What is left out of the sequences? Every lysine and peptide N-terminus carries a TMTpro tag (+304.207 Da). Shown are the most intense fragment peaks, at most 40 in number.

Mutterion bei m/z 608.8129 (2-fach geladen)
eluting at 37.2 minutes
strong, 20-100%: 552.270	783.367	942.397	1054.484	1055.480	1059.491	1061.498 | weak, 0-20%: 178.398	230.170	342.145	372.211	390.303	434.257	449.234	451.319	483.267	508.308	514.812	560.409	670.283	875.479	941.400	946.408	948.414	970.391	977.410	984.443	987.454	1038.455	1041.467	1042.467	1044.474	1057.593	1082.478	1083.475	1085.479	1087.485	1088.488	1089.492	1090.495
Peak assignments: none
Peptide candidates: none found

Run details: The biological source of the sample is Saccharomyces cerevisiae. Sample conditions: strain: W303; material: cells; genotype: wild type; medium: YEPD (yeast extract, peptone, glucose); method: TMT isobaric labelling. The proteins were cleaved with trypsin. How were the ions fragmented? By HCD.